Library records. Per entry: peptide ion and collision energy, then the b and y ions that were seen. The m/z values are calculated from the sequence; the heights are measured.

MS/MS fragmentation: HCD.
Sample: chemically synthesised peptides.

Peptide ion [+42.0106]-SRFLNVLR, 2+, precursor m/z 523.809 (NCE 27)
175.119	100	y1
286.151	23	b2
288.203	6	y2
380.211	6	b6²⁺
381.237	8	y6²⁺
387.271	6	y3
501.314	33	y4
614.398	19	y5
660.346	20	b5
759.415	55	b6
761.467	47	y6
872.499	68	b7

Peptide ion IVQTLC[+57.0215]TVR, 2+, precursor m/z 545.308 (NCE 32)
175.119	9	y1
213.160	24	b2
268.136	2	y4²⁺
274.187	4	y2
324.679	3	y5²⁺
341.218	6	b3
375.235	13	y3
439.232	3	y7²⁺
442.266	2	b4
535.266	32	y4
648.350	25	y5
749.397	65	y6
877.456	100	y7
976.524	12	y8

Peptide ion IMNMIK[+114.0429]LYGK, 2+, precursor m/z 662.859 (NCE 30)
147.113	16	y1
204.134	29	y2
245.132	34	b2
359.175	50	b3
367.198	28	y3
480.282	25	y4
483.776	5	y7²⁺
490.215	12	b4
540.797	12	y8²⁺
603.299	3	b5
606.317	23	y9²⁺
722.420	63	y5
835.504	54	y6
845.437	6	b6
958.521	3	b7
966.544	42	y7
1080.587	100	y8
1121.585	3	b8
1211.628	22	y9

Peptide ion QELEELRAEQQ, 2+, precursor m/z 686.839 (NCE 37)
258.108	35	b2
371.193	13	b3
631.316	100	y5
744.400	71	y6
873.442	78	y7
1002.485	67	y8
1115.569	74	y9
1244.612	12	y10

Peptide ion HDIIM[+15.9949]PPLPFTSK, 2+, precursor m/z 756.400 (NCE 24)
253.093	43	b2
335.193	7	y3
366.177	36	b3
479.261	29	b4
579.314	36	y5
626.297	71	b5
886.503	100	y8
933.486	29	b8
1033.539	29	y9
1146.623	21	y10
1259.707	21	y11
1374.734	7	y12

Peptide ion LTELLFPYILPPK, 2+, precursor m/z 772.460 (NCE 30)
147.113	1	y1
215.139	21	b2
244.166	9	y2
341.218	100	y3
344.182	44	b3
414.255	3	y7²⁺
454.302	12	y4
457.266	33	b4
487.789	2	y8²⁺
567.386	2	y5
570.350	8	b5
717.418	4	b6
730.450	2	y6
827.503	61	y7
974.571	69	y8
1087.655	32	y9
1090.618	1	b9
1200.739	12	y10
1329.782	9	y11
1430.829	1	y12

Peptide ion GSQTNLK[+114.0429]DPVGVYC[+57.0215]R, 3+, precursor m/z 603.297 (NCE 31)
145.061	3	b2
175.119	3	y1
273.119	2	b3
335.150	3	y2
374.167	3	b4
425.716	13	y7²⁺
483.229	2	y8²⁺
488.210	1	b5
498.213	19	y3
528.259	1	b9²⁺
597.281	8	y4
601.294	4	b6
604.298	4	y9²⁺
654.303	100	y5
660.840	3	y10²⁺
717.862	1	y11²⁺
753.371	11	y6
768.385	3	y12²⁺
843.432	2	b7
850.424	35	y7
958.459	6	b8
965.451	12	y8
1207.589	2	y9

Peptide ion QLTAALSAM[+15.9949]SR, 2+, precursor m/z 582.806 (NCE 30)
175.119	10	y1
242.150	23	b2
262.151	5	y2
340.673	1	y6²⁺
343.198	29	b3
376.192	3	y7²⁺
409.186	8	y3
411.711	1	y8²⁺
414.235	18	b4
480.223	28	y4
485.272	18	b5
567.255	95	y5
598.356	5	b6
680.340	84	y6
751.377	100	y7
822.414	65	y8
923.461	38	y9

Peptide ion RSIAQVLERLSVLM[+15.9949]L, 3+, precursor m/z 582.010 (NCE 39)
132.102	21	y1
278.664	3	b5²⁺
279.137	24	y2
392.221	3	y3
428.262	11	b4
449.261	2	b8²⁺
527.312	16	b9²⁺
556.320	20	b5
583.854	6	b10²⁺
627.370	76	b11²⁺
655.389	15	b6
676.904	100	b12²⁺
733.446	78	b13²⁺
768.473	5	b7
806.964	8	b14²⁺
897.515	7	b8
1253.732	2	b11

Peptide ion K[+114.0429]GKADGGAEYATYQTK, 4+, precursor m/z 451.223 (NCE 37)
147.113	28	y1
248.160	70	y2
270.145	7	y4²⁺
300.167	4	b2
307.666	5	b5²⁺
320.669	10	y5²⁺
364.688	4	b7²⁺
376.219	37	y3
400.206	8	b8²⁺
428.262	11	b3
464.728	5	b9²⁺
499.299	23	b4
539.282	83	y4
614.326	30	b5
640.330	100	y5
671.347	22	b6
711.367	38	y6
728.369	33	b7
799.406	68	b8
874.430	5	y7
928.448	68	b9

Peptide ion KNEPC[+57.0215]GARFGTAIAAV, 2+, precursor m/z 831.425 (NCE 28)
118.086	3	y1
189.123	9	y2
243.145	10	b2
260.160	4	y3
372.188	35	b3
373.245	2	y4
609.788	4	b11²⁺
629.271	2	b5
645.306	36	b12²⁺
701.848	75	b13²⁺
710.356	1	y14²⁺
737.367	100	b14²⁺
749.419	1	y8
757.330	2	b7
772.886	97	b15²⁺
905.520	4	y9
913.431	4	b8
976.557	1	y10
1033.579	5	y11
1060.499	2	b9
1117.521	1	b10
1193.609	3	y12
1218.568	1	b11
1289.606	4	b12
1290.662	38	y13
1402.690	3	b13
1419.705	6	y14
1533.748	2	y15